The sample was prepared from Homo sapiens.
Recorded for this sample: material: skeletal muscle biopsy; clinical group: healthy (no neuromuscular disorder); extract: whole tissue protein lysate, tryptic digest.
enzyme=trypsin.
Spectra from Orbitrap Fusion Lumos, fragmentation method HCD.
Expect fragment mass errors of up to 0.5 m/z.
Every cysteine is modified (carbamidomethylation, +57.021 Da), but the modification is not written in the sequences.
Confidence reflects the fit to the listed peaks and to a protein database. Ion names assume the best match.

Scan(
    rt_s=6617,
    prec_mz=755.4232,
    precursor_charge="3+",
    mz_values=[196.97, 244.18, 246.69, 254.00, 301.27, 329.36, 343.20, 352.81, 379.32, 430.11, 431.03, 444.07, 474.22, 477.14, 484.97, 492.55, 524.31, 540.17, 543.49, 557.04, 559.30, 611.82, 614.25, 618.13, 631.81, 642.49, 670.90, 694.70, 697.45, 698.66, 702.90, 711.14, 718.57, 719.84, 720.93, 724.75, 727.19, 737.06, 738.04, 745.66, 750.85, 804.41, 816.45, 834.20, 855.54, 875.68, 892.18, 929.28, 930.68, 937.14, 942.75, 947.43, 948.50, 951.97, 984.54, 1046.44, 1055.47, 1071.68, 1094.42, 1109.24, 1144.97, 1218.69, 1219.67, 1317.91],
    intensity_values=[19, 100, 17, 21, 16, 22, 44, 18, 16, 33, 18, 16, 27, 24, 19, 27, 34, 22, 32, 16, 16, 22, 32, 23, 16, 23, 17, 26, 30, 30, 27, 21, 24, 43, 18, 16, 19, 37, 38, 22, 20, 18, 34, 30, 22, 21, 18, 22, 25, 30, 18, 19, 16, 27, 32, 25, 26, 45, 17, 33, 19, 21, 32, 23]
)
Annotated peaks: 244.18 -> y2 | 543.49 -> y5 | 614.25 -> y6 | 855.54 -> y8 | 984.54 -> y9 | 1071.68 -> y10 | 1218.69 -> y11 | 1317.91 -> y12 | 430.11 -> b4 | 834.20 -> b8 | 947.43 -> b9 | 1046.44 -> b10 | 816.45 -> b8-18 | 631.81 -> b12-18^2+ | 343.20 -> y3 or b3
Suggested sequence: TQLSYALGIVFSEQIASIVPK
Chance of being right: 99%
Could also be: none found
Modified residues: none | Elemental formula: C105H170N24O31 | Error: +0.6 ppm | Backbone bonds with an ion: 10 of 20 | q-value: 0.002 | Species: Homo sapiens | Stretches of unproven order: T1-S4, Y5-G8, Q14-I15, S17-V19, P20-K21